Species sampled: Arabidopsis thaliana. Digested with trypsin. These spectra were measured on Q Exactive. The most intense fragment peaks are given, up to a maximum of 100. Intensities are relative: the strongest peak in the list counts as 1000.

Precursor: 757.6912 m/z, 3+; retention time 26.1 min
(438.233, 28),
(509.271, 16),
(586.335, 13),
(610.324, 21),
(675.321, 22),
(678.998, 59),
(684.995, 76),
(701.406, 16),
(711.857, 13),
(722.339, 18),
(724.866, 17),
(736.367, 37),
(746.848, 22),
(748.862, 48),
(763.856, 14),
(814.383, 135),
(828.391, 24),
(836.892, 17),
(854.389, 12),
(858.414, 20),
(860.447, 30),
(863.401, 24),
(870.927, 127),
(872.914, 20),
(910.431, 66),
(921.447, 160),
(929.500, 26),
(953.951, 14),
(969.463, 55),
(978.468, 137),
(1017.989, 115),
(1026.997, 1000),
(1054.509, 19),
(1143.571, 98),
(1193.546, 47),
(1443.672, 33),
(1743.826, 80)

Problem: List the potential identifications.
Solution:
1. AM[Oxidation]PNTLMFRPADGNETAGAYK, 0.99

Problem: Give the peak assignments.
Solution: {"438.233": "y4", "509.271": "y5", "610.324": "y6", "910.431": "y9", "1193.546": "y12", "675.321": "y13++", "748.862": "y14++", "814.383": "y15++", "870.927": "y16++", "921.447": "y17++", "978.468": "y18++", "1026.997": "y19++", "722.339": "y7-NH3", "969.463": "y18-H2O++", "1017.989": "y19-H2O++"}

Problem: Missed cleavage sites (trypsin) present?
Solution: Missed cleavages: none.

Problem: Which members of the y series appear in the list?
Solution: y4, y5, y6, y9, y12, y13, y14, y15, y16, y17, y18 and y19.

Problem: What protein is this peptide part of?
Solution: Transketolase-1, chloroplastic (TKL-1, Q8RWV0), residues 562 to 582 (shared; other genes: 1).